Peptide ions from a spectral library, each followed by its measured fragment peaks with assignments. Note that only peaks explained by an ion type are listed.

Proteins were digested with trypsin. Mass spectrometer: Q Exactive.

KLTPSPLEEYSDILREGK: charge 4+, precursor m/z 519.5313
129.102 47.5 [y(1)-H2O]
136.076 100.0 [imm(Y)]
183.149 26.6 [internal PL-CO]
204.134 17.8 [y(2)]
211.144 13.7 [internal PL]
215.139 15.8 [internal LT]
231.097 19.7 [internal EE-CO]
241.082 18.9 [internal EE-H2O]
242.186 13.1 [b(2)]
243.133 12.0 [internal LE]
259.092 21.5 [internal EE]
343.236 18.1 [b(3)]
358.224 10.2 [y(6)^2]
459.254 15.7 [y(8)^2]
489.278 21.0 [y(4)]
509.308 75.1 [b(5)-H2O]
527.319 76.9 [b(5)]
540.787 13.1 [y(9)^2]
585.337 10.9 [y(5)-NH3]
602.363 41.4 [y(5)]
660.826 9.7 [y(11)-H2O^2]
715.448 36.0 [y(6)]
830.472 27.2 [y(7)]
917.505 50.9 [y(8)]
1080.564 22.6 [y(9)]
Match confidence: 0.99

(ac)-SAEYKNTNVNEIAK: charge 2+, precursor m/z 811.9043
129.102 100.0 [y(1)-H2O]
130.086 19.9 [y(1)-NH3]
136.076 23.6 [imm(Y)]
147.113 31.9 [y(1)]
183.076 62.1 [b(2)-H2O]
200.139 9.2 [y(2)-H2O]
201.087 77.2 [b(2)]
214.119 6.4 [internal NV]
216.098 12.0 [internal NT]
218.150 44.2 [y(2)]
226.082 8.1 [internal NE-H2O]
244.093 18.2 [internal NE]
292.166 20.7 [internal YK]
302.134 7.8 [a(3)]
330.130 64.5 [b(3)]
331.233 14.9 [y(3)]
357.176 8.0 [internal NEI]
429.210 8.7 [internal NTNV]
460.278 6.8 [y(4)]
493.192 9.0 [b(4)]
565.812 6.0 [y(10)^2]
574.323 15.5 [y(5)]
646.791 6.7 [b(11)^2]
735.331 6.7 [b(6)]
787.437 8.0 [y(7)]
888.482 12.8 [y(8)]
950.421 9.7 [b(8)]
985.505 7.6 [y(9)-NH3]
1002.524 26.1 [y(9)]
1130.620 13.5 [y(10)]
Match confidence: 0.99

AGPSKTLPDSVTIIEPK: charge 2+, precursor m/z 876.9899
129.102 93.7 [y(1)-H2O]
130.087 9.5 [y(1)-NH3]
147.113 20.1 [y(1)]
157.097 13.1 [internal PS-CO]
167.081 8.2 [internal PS-H2O]
185.092 19.0 [internal PS]
213.087 8.9 [internal PD]
215.140 12.8 [internal TL]
216.134 14.2 [internal SK]
226.119 16.4 [b(3)]
226.155 21.0 [y(2)-H2O]
227.102 8.3 [internal EP]
243.133 8.7 [internal IE]
244.166 100.0 [y(2)]
295.140 14.7 [b(4)-H2O]
300.118 9.8 [internal PDS]
313.150 12.3 [b(4)]
313.187 38.8 [internal PSK]
355.199 42.7 [y(3)-H2O]
370.210 10.8 [internal GPSK]
399.187 8.8 [internal PDSV]
441.245 14.4 [b(5)]
486.292 11.4 [y(4)]
500.235 10.8 [internal PDSVT]
524.286 8.3 [b(6)-H2O]
542.295 15.4 [b(6)]
568.801 12.9 [b(12)-H2O^2]
613.322 14.6 [internal PDSVTI]
637.372 14.2 [b(7)-H2O]
655.379 27.1 [b(7)]
1098.605 34.6 [y(10)]
Match confidence: 0.99

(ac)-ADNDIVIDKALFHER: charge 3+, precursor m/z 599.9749
120.081 100.0 [imm(F)]
175.119 56.6 [y(1)]
328.187 14.5 [internal DIV]
343.162 15.2 [internal NDI]
345.104 54.9 [internal DND]
441.219 28.1 [y(3)]
450.757 16.3 [y(7)^2]
564.813 15.2 [y(9)^2]
588.290 55.3 [y(4)]
701.374 51.6 [y(5)]
772.410 67.6 [y(6)]
900.506 36.5 [y(7)]
1015.534 48.2 [y(8)]
1128.616 31.3 [y(9)]
1227.687 15.1 [y(10)]
Match confidence: 0.99